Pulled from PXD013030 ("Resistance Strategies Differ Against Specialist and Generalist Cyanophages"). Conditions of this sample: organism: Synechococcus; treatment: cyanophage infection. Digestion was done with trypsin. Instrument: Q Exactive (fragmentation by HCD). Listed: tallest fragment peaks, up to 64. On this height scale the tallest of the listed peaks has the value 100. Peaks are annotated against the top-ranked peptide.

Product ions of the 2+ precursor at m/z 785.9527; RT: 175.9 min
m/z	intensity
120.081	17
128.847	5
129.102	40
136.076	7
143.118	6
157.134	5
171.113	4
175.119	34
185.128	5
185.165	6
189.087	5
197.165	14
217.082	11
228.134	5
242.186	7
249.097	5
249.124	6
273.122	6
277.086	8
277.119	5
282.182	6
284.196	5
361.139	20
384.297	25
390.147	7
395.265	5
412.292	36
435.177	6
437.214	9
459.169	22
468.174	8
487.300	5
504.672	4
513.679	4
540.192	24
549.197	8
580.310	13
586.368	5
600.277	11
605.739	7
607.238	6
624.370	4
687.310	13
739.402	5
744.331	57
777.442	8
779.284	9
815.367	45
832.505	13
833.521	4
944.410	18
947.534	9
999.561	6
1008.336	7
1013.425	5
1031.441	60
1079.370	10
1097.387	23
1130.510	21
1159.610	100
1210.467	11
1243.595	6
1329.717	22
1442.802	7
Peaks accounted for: [(175.119, "y1+ +R"), (487.300, "y4+ +QAI"), (586.368, "y5+ +V"), (832.505, "y7+ +FV"), (947.534, "y8+ +D"), (1159.610, "y10+ +PD"), (580.310, "y10++"), (1329.717, "y12+ +GL"), (1442.802, "y13+ +L"), (242.186, "b2+ +KL"), (412.292, "b4+ +GL"), (624.370, "b6+ +PD"), (739.402, "b7+ +D"), (282.182, "b3-NH3+"), (395.265, "b4-NH3+"), (384.297, "a4+"), (777.442, "parent-NH3++"), (284.196, "internal-LGL"), (120.081, "imm F")]
What it could be:
#1 KLGLPDDFVVQAIR	high
Calculated mass: 1569.8879 Da
Precursor error: +1.9 ppm
Bonds covered: 8 of 13
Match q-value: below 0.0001